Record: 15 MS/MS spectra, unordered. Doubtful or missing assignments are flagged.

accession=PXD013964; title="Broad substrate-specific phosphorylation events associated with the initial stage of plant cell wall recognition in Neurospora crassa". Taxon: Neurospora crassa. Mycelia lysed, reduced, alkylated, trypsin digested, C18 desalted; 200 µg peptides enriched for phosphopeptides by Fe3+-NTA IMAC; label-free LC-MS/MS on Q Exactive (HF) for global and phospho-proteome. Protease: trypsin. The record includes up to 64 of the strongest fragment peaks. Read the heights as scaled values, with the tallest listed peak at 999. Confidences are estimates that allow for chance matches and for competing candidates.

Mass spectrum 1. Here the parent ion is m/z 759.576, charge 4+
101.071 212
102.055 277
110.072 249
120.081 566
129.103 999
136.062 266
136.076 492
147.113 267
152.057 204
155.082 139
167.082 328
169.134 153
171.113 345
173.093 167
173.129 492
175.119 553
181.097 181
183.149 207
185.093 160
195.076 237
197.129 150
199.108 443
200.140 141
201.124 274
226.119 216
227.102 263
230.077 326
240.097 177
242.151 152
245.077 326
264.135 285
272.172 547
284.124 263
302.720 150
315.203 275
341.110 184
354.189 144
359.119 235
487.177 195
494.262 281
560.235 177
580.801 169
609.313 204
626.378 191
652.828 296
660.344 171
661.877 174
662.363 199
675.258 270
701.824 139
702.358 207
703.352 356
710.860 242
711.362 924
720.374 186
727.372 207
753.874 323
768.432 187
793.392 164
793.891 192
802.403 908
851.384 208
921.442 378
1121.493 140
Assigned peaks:
175.119,y1
272.172,y2
626.378,y5
701.824,y13^2
851.384,y16^2
230.077,b3
359.119,b4
487.177,b5
580.801,y11-H3PO4^2
609.313,y12-H3PO4^2
652.828,y13-H3PO4^2
703.352,y14-H3PO4^2
753.874,y15-H3PO4^2
802.403,y16-H3PO4^2
341.110,b4-H2O
284.124,internal-PEG
560.235,internal-PEGFE
675.258,internal-PEGFED
101.071,Imm-Q
102.055,Imm-E
110.072,Imm-H
120.081,Imm-F
Best match: GGDEQPEGFEDATPTTSGPSSGHS[Phospho]PTRPR at M+1 (0.45) / GGDEQPEGFEDATPTTSGPS[Phospho]SGHSPTRPR at M+1 (0.25) / GGDEQPEGFEDATPTTSGPSS[Phospho]GHSPTRPR at M+1 (0.15) / other (0.15)
Localization is not certain.

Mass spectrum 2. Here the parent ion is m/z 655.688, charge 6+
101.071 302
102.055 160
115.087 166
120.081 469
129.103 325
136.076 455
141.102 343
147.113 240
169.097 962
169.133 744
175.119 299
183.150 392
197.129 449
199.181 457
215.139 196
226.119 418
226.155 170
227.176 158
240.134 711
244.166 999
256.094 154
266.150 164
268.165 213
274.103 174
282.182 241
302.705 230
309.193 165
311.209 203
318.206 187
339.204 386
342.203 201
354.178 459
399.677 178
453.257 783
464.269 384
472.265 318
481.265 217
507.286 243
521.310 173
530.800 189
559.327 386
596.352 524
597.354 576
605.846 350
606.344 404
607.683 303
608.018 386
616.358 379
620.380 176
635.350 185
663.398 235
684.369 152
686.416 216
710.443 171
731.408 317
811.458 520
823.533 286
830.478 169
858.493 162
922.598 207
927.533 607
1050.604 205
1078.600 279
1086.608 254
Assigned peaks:
147.113,y1
244.166,y2
559.327,y5
731.408,y7
830.478,y8
927.533,y9
464.269,y9^2
453.257,b4
663.398,b6
129.103,y1-H2O
226.155,y2-H2O
481.265,b9-H3PO4^2
530.800,b10-H3PO4^2
240.134,internal-PAA
268.165,internal-VPA
282.182,internal-PAL
339.204,internal-QPI
354.178,internal-PQQ
635.350,internal-PAQPIQ
101.071,Imm-Q
120.081,Imm-F
136.076,Imm-Y
Best match: RPAQPIQTS[Phospho]VPAAVPALPQQPAAYASPVIPVATPAFPK at M+2 (0.30) / RPAQPIQTSVPAAVPALPQQPAAYAS[Phospho]PVIPVATPAFPK at M+2 (0.25) / RPAQPIQT[Phospho]SVPAAVPALPQQPAAYASPVIPVATPAFPK at M+2 (0.15) / RPAQPIQTSVPAAVPALPQQPAAY[Phospho]ASPVIPVATPAFPK at M+2 (0.15) / other (0.15)
Localization is not certain.

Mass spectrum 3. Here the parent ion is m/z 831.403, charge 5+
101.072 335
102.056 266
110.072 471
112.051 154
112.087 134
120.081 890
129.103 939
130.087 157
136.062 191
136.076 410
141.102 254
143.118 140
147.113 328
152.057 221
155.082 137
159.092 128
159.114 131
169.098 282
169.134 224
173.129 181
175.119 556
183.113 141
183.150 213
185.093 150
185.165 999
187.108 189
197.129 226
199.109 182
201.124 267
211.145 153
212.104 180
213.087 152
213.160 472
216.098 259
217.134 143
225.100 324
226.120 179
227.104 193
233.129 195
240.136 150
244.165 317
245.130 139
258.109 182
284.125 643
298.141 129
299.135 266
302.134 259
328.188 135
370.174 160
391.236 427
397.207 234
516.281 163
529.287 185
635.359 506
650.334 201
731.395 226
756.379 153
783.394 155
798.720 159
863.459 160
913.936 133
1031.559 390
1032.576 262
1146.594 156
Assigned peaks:
147.113,y1
391.236,y3
635.359,y5
863.459,y7
1031.559,y9
516.281,y9^2
213.160,b2
328.188,b3
129.103,y1-H2O
130.087,y1-NH3
397.207,b4-H2O
185.165,a2
226.120,internal-APG
284.125,internal-PAD
302.134,internal-VDS
101.072,Imm-Q
102.056,Imm-E
110.072,Imm-H
120.081,Imm-F
Best match: IVDSVAPGDSASHAGIES[Phospho]PSHSQLGGIQEVNPADIPFPFK at M+2 (0.25) / IVDS[Phospho]VAPGDSASHAGIESPSHSQLGGIQEVNPADIPFPFK at M+2 (0.05) / IVDSVAPGDS[Phospho]ASHAGIESPSHSQLGGIQEVNPADIPFPFK at M+2 (0.05) / IVDSVAPGDSAS[Phospho]HAGIESPSHSQLGGIQEVNPADIPFPFK at M+2 (0.05) / other (0.60)
Localization is not certain.

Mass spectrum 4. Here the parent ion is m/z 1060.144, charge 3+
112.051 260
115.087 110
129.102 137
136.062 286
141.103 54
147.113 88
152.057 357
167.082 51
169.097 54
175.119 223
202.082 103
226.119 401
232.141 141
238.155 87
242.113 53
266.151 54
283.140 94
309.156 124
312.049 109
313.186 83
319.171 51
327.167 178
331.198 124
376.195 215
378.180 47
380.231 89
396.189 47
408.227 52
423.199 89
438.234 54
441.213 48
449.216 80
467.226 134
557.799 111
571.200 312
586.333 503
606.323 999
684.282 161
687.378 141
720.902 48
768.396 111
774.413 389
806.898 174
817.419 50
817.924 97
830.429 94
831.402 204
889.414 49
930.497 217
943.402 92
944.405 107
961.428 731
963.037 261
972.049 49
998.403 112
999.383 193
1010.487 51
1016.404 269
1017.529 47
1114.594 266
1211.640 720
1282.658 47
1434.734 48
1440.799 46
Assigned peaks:
175.119,y1
232.141,y2
319.171,y3
376.195,y4
586.333,y6
687.378,y7
774.413,y8
930.497,y10
1017.529,y11
1114.594,y12
557.799,y12^2
1211.640,y13
606.323,y13^2
1282.658,y14
202.082,b2
943.402,b11-H3PO4
242.113,internal-PSG
266.151,internal-APP
283.140,internal-PAN
309.156,internal-TPQ-H2O
327.167,internal-TPQ
438.234,internal-PPSGV
441.213,internal-PANGT
944.405,b11-H3PO4 13C
Best match: SNT[Phospho]NGSSNGAAPANGTPQTSAPPSGVSTPIGSGR at M+2 (0.25) / SNTNGS[Phospho]SNGAAPANGTPQTSAPPSGVSTPIGSGR at M+2 (0.20) / SNTNGSS[Phospho]NGAAPANGTPQTSAPPSGVSTPIGSGR at M+2 (0.15) / S[Phospho]NTNGSSNGAAPANGTPQTSAPPSGVSTPIGSGR at M+2 (0.10) / other (0.30)
Localization is not certain.

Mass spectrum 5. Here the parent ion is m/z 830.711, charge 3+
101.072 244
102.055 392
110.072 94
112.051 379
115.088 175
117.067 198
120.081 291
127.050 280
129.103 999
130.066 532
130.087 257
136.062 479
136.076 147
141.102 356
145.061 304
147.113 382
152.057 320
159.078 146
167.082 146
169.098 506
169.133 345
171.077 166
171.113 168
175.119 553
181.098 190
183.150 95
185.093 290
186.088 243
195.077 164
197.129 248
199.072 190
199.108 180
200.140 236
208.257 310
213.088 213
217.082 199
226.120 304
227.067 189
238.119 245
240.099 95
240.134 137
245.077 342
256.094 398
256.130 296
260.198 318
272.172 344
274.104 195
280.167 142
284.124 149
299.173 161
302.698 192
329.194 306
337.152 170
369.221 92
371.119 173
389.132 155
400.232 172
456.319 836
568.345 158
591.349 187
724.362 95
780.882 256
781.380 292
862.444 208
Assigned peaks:
147.113,y1
260.198,y2
456.319,y4
724.362,y6
145.061,b2
274.104,b3
389.132,b4
129.103,y1-H2O
130.087,y1-NH3
127.050,b2-H2O
256.094,b3-H2O
371.119,b4-H2O
117.067,a2
238.119,internal-PAS-H2O
256.130,internal-PAS
284.124,internal-DPA
568.345,internal-PASLAK
102.055,Imm-E
Best match: GSEDPASLAKTPTT[Phospho]EEAS[Phospho]TPVLK at M+1 (0.20) / GSEDPASLAKT[Phospho]PTTEEAS[Phospho]TPVLK at M+1 (0.15) / GSEDPASLAKTPTT[Phospho]EEAST[Phospho]PVLK at M+1 (0.10) / GSEDPASLAKT[Phospho]PTTEEAST[Phospho]PVLK at M+1 (0.10) / other (0.45)
Localization is not certain.

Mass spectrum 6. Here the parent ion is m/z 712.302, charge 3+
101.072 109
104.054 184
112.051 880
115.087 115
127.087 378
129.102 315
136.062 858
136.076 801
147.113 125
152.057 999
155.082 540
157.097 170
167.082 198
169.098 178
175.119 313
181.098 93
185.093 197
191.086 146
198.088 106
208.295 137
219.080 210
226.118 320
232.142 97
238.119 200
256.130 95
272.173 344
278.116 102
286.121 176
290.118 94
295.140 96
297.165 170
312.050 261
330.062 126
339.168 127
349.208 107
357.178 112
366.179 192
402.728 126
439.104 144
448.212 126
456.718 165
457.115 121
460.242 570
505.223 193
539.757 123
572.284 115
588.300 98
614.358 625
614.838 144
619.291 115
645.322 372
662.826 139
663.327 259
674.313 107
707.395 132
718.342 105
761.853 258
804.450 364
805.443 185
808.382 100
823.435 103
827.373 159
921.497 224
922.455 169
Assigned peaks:
147.113,y1
460.242,y4
588.300,y6
645.322,y7
808.382,y8
169.098,b2
256.130,b3
129.102,y1-H2O
238.119,b3-H2O
366.179,b4-H2O
101.072,Imm-Q
136.076,Imm-Y
Best match: APSQPQY[Phospho]SGSGAGGYGGAPSEK at M+2 (0.35) / APSQPQYSGS[Phospho]GAGGYGGAPSEK at M+2 (0.20) / APSQPQYS[Phospho]GSGAGGYGGAPSEK at M+2 (0.20) / APSQPQYSGSGAGGY[Phospho]GGAPSEK at M+2 (0.05) / other (0.20)
Localization is not certain.

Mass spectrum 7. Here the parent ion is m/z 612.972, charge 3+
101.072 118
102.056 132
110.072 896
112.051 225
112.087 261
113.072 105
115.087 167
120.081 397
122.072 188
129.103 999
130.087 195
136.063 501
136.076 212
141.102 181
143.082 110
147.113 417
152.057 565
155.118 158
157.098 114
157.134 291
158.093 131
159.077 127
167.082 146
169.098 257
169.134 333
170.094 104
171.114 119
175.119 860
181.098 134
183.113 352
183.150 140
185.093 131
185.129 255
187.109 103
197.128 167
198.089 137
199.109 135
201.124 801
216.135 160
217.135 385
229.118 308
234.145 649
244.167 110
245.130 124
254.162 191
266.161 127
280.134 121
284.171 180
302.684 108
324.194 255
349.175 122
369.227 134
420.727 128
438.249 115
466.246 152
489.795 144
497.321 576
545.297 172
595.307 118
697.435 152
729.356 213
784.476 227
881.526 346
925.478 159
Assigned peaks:
147.113,y1
244.167,y2
497.321,y4
697.435,y6
784.476,y7
881.526,y8
489.795,y9^2
159.077,b2
129.103,y1-H2O
130.087,y1-NH3
110.072,Imm-H
112.087,Imm-R-NH3
Best match: ASS[Phospho]PTHTPPPSTVPRPK (0.50) / ASSPTHT[Phospho]PPPSTVPRPK (0.35) / ASSPT[Phospho]HTPPPSTVPRPK (0.05)
Localization is not certain.

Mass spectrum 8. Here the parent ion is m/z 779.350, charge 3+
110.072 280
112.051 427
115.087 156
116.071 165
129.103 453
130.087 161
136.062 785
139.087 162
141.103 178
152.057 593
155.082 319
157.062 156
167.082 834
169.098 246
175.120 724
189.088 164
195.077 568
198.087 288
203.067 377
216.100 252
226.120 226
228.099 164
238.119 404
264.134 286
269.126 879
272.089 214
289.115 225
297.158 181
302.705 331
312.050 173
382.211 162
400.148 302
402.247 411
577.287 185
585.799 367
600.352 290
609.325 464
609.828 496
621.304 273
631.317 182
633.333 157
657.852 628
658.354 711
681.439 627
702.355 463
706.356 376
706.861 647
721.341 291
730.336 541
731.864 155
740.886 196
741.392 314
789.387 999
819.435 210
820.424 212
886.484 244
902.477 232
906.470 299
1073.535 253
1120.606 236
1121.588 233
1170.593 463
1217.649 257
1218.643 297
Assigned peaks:
175.120,y1
402.247,y3
631.317,y5
702.355,y6
789.387,y7
902.477,y8
1073.535,y10
1170.593,y11
585.799,y11^2
189.088,b2
577.287,y11-NH3^2
198.087,internal-GAS-H2O
216.100,internal-GAS
226.120,internal-APG
269.126,internal-PGN
382.211,internal-PGNL
Best match: STNGANGASAS[Phospho]PAPGNLSANDNIR (0.70) / STNGANGAS[Phospho]ASPAPGNLSANDNIR (0.15) / other (0.15)
Localization is not certain.

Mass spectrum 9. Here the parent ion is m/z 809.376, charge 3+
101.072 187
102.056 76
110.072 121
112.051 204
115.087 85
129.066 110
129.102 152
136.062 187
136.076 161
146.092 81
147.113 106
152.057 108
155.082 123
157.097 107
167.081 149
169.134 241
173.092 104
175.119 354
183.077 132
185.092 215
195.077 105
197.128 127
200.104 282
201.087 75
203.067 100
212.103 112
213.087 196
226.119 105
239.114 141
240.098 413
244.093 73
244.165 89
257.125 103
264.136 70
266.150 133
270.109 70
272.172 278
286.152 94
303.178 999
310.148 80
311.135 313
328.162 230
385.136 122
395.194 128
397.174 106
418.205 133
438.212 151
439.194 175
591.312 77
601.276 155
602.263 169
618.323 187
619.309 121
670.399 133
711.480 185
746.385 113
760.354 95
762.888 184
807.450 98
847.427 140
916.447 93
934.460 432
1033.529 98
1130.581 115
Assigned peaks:
175.119,y1
303.178,y2
418.205,y3
266.150,y4^2
618.323,y5
746.385,y6
847.427,y7
934.460,y8
1033.529,y9
1130.581,y10
257.125,b2
328.162,b3
286.152,y2-NH3
916.447,y8-H2O
762.888,y14-H3PO4^2
239.114,b2-H2O
240.098,b2-NH3
310.148,b3-H2O
311.135,b3-NH3
438.212,b4-H2O
439.194,b4-NH3
601.276,b5-H2O
602.263,b5-NH3
101.072,a1
157.097,internal-PS-CO
167.081,internal-PS-H2O
169.134,internal-PV-CO
185.092,internal-PS
197.128,internal-PV
200.104,internal-QA
213.087,internal-PD
244.093,internal-DQ
397.174,internal-PSPD
136.076,Imm-Y
Best match: QQAQYPSPDIS[Phospho]PVSTQSIDQR at M+1 (0.90) / QQAQYPS[Phospho]PDISPVSTQSIDQR at M+1 (0.05)
Localization is not certain.
Mods: phosphorylation on S11
Chemical formula: C99H158N29O40P
Theoretical neutral mass: 2424.0958 Da

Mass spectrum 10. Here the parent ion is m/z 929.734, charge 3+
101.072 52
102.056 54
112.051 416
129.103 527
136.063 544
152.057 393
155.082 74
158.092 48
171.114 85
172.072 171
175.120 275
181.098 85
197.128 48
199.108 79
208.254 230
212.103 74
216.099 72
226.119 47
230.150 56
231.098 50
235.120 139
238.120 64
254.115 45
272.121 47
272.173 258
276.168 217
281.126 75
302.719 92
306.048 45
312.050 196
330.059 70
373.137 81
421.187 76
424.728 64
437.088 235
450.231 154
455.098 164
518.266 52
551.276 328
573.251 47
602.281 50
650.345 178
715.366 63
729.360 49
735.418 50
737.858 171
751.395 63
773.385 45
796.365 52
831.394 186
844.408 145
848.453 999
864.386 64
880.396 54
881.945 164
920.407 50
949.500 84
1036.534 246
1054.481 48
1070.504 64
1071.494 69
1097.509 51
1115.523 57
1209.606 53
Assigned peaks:
175.120,y1
276.168,y2
450.231,y4
551.276,y5
650.345,y6
751.395,y7
848.453,y8
424.728,y8^2
949.500,y9
1036.534,y10
230.150,b2
602.281,b6
715.366,b7
844.408,b8
158.092,y1-NH3
737.858,y16-H3PO4^2
1115.523,b11-H3PO4
212.103,internal-PGG
373.137,internal-DGAE
102.056,Imm-E
Best match: TKDGAEIETST[Phospho]PGGS[Phospho]GTSTPTVTSSTR at M+2 (0.35) / TKDGAEIETST[Phospho]PGGSGT[Phospho]STPTVTSSTR at M+2 (0.20) / TKDGAEIETS[Phospho]TPGGS[Phospho]GTSTPTVTSSTR at M+2 (0.15) / TKDGAEIET[Phospho]STPGGS[Phospho]GTSTPTVTSSTR at M+2 (0.10) / other (0.20)
Localization is not certain.

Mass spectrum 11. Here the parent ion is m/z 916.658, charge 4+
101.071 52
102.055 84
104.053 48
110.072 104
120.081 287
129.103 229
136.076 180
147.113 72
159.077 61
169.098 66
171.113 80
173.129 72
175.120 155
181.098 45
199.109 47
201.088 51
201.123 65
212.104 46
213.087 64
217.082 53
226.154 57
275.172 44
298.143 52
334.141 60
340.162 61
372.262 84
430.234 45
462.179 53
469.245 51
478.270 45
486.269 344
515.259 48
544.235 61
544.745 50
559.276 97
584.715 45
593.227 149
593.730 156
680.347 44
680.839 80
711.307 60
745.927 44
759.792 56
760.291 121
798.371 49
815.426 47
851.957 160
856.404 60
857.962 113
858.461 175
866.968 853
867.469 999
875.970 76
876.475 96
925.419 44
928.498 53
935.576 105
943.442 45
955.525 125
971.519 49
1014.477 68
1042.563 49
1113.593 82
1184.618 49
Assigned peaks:
147.113,y1
372.262,y3
430.234,b4
559.276,b5
856.404,b8
943.442,b9
1014.477,b10
129.103,y1-H2O
971.519,y9-H3PO4
486.269,y9-H3PO4^2
1042.563,y10-H3PO4
1113.593,y11-H3PO4
1184.618,y12-H3PO4
925.419,b9-H2O
102.055,Imm-E
104.053,Imm-M
Best match: KATEEPAESAETVDTMDTTADADAAAAS[Phospho]SDEKPKK at M+2 (0.50) / KATEEPAESAETVDTMDTTADADAAAASS[Phospho]DEKPKK at M+2 (0.40)
Localization is not certain.

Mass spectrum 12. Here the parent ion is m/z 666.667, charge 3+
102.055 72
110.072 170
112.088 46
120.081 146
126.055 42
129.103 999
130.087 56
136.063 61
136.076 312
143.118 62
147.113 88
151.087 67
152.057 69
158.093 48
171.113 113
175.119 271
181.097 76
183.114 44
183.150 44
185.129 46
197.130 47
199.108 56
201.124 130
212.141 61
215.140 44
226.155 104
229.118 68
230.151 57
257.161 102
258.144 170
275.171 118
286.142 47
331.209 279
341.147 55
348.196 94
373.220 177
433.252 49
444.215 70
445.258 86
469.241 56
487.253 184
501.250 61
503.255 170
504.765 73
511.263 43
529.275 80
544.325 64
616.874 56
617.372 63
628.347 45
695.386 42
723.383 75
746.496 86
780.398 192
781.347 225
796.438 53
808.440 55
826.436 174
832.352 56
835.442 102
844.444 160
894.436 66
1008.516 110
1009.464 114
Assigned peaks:
175.119,y1
373.220,y3
230.151,b2
158.093,y1-NH3
529.275,y5-H3PO4
628.347,y6-H3PO4
826.436,y8-H3PO4
835.442,y16-H3PO4^2
212.141,b2-H2O
102.055,Imm-E
110.072,Imm-H
112.088,Imm-R-NH3
Best match: KTPPIHVNGEPTVSS[Phospho]PTR at M+1 (0.70) / KTPPIHVNGEPTVS[Phospho]SPTR at M+1 (0.15)
Localization is not certain.

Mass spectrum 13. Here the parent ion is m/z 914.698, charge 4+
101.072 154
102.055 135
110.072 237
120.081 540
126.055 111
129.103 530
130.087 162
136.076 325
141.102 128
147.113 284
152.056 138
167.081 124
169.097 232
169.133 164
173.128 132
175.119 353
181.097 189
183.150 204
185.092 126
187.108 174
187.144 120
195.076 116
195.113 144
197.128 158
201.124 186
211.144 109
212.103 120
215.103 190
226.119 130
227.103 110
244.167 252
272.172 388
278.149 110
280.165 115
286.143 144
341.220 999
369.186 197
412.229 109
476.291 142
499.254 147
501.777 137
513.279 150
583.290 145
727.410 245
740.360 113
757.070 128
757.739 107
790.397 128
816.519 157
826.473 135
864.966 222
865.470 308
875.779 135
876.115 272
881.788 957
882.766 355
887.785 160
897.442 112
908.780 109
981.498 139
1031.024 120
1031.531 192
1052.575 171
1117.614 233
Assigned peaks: none
Best match: unknown

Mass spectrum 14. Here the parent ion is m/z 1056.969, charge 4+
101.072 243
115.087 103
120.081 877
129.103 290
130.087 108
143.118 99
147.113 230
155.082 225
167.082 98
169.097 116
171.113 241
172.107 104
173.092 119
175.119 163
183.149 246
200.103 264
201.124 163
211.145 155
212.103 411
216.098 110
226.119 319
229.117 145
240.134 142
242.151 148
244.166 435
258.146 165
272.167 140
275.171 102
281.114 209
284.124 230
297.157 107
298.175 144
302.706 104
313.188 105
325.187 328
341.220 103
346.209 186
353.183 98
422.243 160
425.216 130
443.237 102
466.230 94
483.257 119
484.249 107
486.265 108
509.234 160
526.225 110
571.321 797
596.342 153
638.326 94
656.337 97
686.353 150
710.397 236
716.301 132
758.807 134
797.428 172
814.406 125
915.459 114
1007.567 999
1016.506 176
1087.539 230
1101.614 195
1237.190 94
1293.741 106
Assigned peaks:
147.113,y1
244.166,y2
200.103,b2
656.337,b6
129.103,y1-H2O
130.087,y1-NH3
526.225,b5-NH3
638.326,b6-H2O
101.072,a1
172.107,a2
Best match: QASQQLPPINPYAPAQHDHSYPNSAISSTMDGSY[Phospho]MDPK at M+1 (0.20) / QASQQLPPINPYAPAQHDHSY[Phospho]PNSAISSTMDGSYMDPK at M+1 (0.15) / QASQQLPPINPY[Phospho]APAQHDHSYPNSAISSTMDGSYMDPK at M+1 (0.15) / other (0.50)
Localization is not certain.

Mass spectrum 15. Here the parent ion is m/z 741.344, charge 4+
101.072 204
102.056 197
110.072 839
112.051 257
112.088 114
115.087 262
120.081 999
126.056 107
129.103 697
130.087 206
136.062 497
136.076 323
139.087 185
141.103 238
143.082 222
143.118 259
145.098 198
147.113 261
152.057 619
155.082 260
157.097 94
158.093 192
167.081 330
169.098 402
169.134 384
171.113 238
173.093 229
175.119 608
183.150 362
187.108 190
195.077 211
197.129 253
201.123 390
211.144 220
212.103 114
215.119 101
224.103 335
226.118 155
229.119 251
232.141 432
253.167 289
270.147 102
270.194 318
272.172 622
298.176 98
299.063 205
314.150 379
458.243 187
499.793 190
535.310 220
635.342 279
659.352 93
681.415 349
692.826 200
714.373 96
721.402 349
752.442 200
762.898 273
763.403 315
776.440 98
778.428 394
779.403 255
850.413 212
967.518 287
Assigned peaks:
175.119,y1
721.402,y7
778.428,y8
458.243,y9^2
635.342,y13^2
714.373,y15^2
762.898,y16^2
173.093,b2
158.093,y1-NH3
155.082,b2-H2O
145.098,a2
270.147,internal-TPA
298.176,internal-PVT
110.072,Imm-H
112.088,Imm-R-NH3
120.081,Imm-F
763.403,y16^2 13C
Best match: ATS[Phospho]PFSDDTHPVTPASPIGSHGPPSPPAR at M+2 (0.40) / ATSPFSDDTHPVT[Phospho]PASPIGSHGPPSPPAR at M+2 (0.25) / ATSPFS[Phospho]DDTHPVTPASPIGSHGPPSPPAR at M+2 (0.10) / ATSPFSDDT[Phospho]HPVTPASPIGSHGPPSPPAR at M+2 (0.10)
Localization is not certain.